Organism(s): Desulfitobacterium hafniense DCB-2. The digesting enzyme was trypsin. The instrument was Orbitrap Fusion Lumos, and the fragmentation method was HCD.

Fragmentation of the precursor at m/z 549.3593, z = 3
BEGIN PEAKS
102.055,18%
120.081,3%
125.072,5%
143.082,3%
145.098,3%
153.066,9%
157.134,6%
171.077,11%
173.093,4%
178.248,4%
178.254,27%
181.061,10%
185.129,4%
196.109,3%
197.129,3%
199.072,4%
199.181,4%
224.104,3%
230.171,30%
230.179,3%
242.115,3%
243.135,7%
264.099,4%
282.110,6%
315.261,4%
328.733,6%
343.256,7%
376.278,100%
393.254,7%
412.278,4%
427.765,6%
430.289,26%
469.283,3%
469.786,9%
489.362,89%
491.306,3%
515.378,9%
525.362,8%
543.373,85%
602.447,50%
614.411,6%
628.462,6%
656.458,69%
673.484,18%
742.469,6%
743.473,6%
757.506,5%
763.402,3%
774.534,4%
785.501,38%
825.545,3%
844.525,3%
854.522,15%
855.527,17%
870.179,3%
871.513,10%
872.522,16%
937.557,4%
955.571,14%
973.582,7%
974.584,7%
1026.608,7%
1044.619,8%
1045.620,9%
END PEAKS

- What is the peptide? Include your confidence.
  1. [TMT6plex]-LSLLESTALLK[TMT6plex]: near certain, 99%

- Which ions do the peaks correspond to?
  376.278 -> y1 +K[TMT6plex], 489.362 -> y2 +L, 602.447 -> y3 +L, 673.484 -> y4 +A, 774.534 -> y5 +T, 343.256 -> b1 +[TMT6plex]-L, 430.289 -> b2 +S, 543.373 -> b3 +L, 656.458 -> b4 +L, 785.501 -> b5 +E, 973.582 -> b7 +ST, 1044.619 -> b8 +A, 328.733 -> y4-NH3++, 757.506 -> y5-NH3, 412.278 -> b2-H2O, 525.362 -> b3-H2O, 854.522 -> b6-H2O, 955.571 -> b7-H2O, 1026.608 -> b8-H2O, 315.261 -> a1, 515.378 -> a3, 628.462 -> a4, 145.098 -> internal TA-CO, 157.134 -> internal AL-CO, 173.093 -> internal TA, 185.129 -> internal AL, 243.135 -> internal LE, 102.055 -> immonium E, 230.171 -> whole tag, 974.584 -> b7 iso1, 1045.620 -> b8 iso1

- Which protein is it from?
  Helicase (Dhaf_1963, B8FR88), residues 438 to 448.

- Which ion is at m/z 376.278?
  The peak at m/z 376.278 is assigned to y1, which represents the last residue (K), charge 1+.

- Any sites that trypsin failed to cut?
  There are none.